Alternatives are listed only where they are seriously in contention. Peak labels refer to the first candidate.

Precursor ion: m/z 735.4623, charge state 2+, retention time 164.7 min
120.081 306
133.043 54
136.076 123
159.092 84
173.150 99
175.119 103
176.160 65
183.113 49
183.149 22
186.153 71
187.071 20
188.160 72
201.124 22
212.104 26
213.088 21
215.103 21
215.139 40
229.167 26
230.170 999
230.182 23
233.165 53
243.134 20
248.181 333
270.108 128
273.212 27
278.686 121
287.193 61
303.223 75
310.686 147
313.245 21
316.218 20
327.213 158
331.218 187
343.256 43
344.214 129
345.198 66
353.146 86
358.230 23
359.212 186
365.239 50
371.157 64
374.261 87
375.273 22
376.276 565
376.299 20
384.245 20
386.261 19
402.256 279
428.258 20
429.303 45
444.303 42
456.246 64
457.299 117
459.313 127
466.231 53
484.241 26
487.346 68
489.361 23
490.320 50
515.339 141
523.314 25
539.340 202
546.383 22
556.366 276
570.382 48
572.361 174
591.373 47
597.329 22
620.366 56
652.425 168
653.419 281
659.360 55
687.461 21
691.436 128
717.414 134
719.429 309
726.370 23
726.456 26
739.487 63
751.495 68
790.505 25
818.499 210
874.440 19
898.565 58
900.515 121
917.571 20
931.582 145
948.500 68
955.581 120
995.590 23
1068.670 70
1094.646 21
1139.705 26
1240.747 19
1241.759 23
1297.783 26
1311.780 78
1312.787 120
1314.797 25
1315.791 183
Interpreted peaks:
m/z 376.28: y1
m/z 539.34: y2
m/z 652.43: y3
m/z 751.50: y4
m/z 898.57: y5
m/z 955.58: y6
m/z 1068.67: y7
m/z 1139.71: y8
m/z 331.22: b1
m/z 402.26: b2
m/z 515.34: b3
m/z 572.36: b4
m/z 719.43: b5
m/z 818.50: b6
m/z 931.58: b7
m/z 1094.65: b8
m/z 384.25: b2-H2O
m/z 303.22: a1
m/z 374.26: a2
m/z 487.35: a3
m/z 691.44: a5
m/z 790.51: a6
m/z 726.46: precursor-H2O^2
m/z 120.08: imm(F)
m/z 136.08: imm(Y)
m/z 230.17: cleaved tag
Hits: {"(tmt)-TALGFVLYK(tmt)": 0.99}
Formula: C66[13C]8H118N12[15N]2O16; Explained intensity: 48%; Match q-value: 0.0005; Taxon: Homo sapiens; Neutral mass: 1468.910 Da; Specificity: one end was not made by the enzyme; Order not shown by the fragments: none

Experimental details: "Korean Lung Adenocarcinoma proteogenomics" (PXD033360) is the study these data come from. Sample organism: Homo sapiens. The sample: material: lung tissue; clinical group: never-smoker lung adenocarcinoma without EGFR or ALK alteration; extract: tryptic peptides, high-pH reversed-phase fraction, global proteome; fraction: 8. Protein digestion was performed with trypsin. Instrument: Q Exactive; fragmentation: HCD.